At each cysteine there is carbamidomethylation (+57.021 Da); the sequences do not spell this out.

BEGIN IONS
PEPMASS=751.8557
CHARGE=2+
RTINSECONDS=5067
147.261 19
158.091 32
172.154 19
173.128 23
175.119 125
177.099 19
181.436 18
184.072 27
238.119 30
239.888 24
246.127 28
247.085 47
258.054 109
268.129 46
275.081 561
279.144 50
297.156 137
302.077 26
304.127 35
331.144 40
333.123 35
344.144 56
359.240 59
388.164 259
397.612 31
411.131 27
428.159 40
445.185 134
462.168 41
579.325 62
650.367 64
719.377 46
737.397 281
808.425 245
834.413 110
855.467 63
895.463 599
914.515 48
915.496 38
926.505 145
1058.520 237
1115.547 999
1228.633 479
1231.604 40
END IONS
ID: NCLGYSASAGYAIR
Confidence: confident, 99%
Mods: only the fixed ones
Chemical formula: C64H99N19O21S
Monoisotopic mass: 1501.6984 Da
Explained intensity: 80%
Bond coverage: 10 of 13
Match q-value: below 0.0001
From protein: Restriction endonuclease type I HsdR N-terminal domain-containing protein (Bd2673, Q6MJU5)
Protein positions: 49-62
Precursor neutral mass: 1501.697 Da
Order not shown by the fragments: N1-C2, G10-Y11, A12-I13
Fragment matches:
y1-NH3	158.091
y1	175.119
a2	247.085
b2-NH3	258.054
b2	275.081
int(CLG)	331.144
y3	359.240
b3	388.164
b4-NH3	428.159
b4	445.185
y5	579.325
y6	650.367
y7-H2O	719.377
y7	737.397
y8	808.425
y9	895.463
y10	1058.520
y11	1115.547
y12	1228.633
Another precursor seems to contribute: M[Oxidation]GQEIAGVIEANPR/2 at m/z 750.88, with b3 333.123, b4 462.168, y8 855.467, y9 926.505

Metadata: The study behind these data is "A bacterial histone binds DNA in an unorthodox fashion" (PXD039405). Experimental condition: organism: Bdellovibrio bacteriovorus; material: cells; extract: whole cell extract; method: Q Exactive, HCD, 120 min gradient. Proteolysis was carried out with trypsin. MS/MS fragmentation: HCD.